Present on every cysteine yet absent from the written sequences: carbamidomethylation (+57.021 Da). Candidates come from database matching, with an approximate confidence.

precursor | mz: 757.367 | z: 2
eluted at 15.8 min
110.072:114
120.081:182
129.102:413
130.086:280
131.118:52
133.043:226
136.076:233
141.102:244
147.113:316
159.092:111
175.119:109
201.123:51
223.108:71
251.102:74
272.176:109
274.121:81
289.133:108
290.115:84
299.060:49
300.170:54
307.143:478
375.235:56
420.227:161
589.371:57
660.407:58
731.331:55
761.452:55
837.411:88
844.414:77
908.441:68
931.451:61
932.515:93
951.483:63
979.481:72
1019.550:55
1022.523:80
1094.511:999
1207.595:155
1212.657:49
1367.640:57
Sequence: YSISRTEAADLCK
Match probability: 0.99
Protein match: CD44 antigen (CD44, P16070); Species: Homo sapiens; Observed mass: 1512.719 Da; Order taken from the database: Y1-S2, I3-E7
Matched peaks: y1-H2O at 129.102, y1-NH3 at 130.086, imm(C(cam)) at 133.043, imm(Y) at 136.076, y1 at 147.113, int SI at 201.123, a2 at 223.108, b2 at 251.102, int LC at 274.121, y2-H2O at 289.133, y2-NH3 at 290.115, y2 at 307.143, y3 at 420.227, b7 at 837.411, b8 at 908.441, a9 at 951.483, b9 at 979.481, b10 at 1094.511, b11 at 1207.595

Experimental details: Origin (species): Homo sapiens. Primary blood mononuclear cells from several donors were inflammatory stimulated, and the secreted proteins in the supernatant were analysed. Sample conditions: material: PBMC supernatant (secretome). Enzymatic digestion was performed using trypsin. Dissociation method: HCD.